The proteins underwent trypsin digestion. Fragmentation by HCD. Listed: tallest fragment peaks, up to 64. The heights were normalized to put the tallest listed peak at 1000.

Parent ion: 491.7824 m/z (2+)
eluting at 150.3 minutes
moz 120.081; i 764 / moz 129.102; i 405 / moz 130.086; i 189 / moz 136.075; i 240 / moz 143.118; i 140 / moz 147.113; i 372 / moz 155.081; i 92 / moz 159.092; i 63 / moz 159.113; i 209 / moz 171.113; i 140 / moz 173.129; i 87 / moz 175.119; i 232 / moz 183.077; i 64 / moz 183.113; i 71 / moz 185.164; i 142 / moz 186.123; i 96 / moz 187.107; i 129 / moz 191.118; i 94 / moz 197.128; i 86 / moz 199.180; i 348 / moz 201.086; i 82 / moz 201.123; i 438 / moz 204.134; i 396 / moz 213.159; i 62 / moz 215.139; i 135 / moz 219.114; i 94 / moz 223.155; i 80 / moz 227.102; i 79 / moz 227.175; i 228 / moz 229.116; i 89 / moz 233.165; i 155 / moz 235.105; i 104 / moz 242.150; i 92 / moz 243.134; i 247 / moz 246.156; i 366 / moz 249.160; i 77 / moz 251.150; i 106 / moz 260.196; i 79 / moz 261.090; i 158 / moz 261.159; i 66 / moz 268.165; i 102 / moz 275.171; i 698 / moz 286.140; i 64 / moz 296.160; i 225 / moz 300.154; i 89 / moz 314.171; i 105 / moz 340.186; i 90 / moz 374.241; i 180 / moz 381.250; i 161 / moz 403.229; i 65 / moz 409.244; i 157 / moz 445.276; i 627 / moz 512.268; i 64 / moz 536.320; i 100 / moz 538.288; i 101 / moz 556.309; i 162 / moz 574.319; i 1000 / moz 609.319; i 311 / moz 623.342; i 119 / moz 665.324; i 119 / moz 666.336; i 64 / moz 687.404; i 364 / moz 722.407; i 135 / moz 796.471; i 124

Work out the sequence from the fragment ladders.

Neutral mass 981.550 Da (precursor m/z 491.7824, 2+).

y series from the C-terminal end, starting value H2O + H+ (19.018):
y1 147.113: +128.095 = K
y2 204.134: +57.021 = G
y3 275.171: +71.037 = A
y4 374.241: +99.070 = V
y5 445.276: +71.035 = A
y6 574.319: +129.043 = E
y7 687.404: +113.085 = L/I
Final y -> MH+: 295.15 = a gap, not read here

Reading the b ions from the N-terminus, with a proton (1.007) as the start:
b(n) 183.077: +182.070 = a gap, not read here
b(n) 296.160: +113.083 = L/I
b(n) 409.244: +113.084 = L/I
b(n) 538.288: +129.044 = E
b(n) 609.319: +71.031 = A

What the steps support is <gap 182.070>LLEAVAGK; they leave the rest open. Each L may be isoleucine.

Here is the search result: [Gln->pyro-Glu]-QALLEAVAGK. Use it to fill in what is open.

[Gln->pyro-Glu]-QA weighs 182.069, for the gap of 182.070.
The peptide's calculated mass is 981.549 Da.

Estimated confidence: confident
Fragment assignments: {"y1-H2O": 129.10, "y1-NH3": 130.09, "internal AV-CO": 143.12, "y1": 147.11, "a2": 155.08, "internal AV": 171.11, "b2": 183.08, "y2-H2O": 186.12, "y2-NH3": 187.11, "internal LL-CO": 199.18, "internal EA": 201.09, "y2": 204.13, "internal LE-CO": 215.14, "internal LL": 227.18, "internal AVA": 242.15, "internal LE": 243.13, "a3": 268.17, "y3": 275.17, "b3": 296.16, "internal EAV": 300.15, "internal LEA": 314.17, "y4": 374.24, "a4": 381.25, "b4": 409.24, "y5": 445.28, "b5": 538.29, "y6-H2O": 556.31, "y6": 574.32, "b6": 609.32, "y7": 687.40}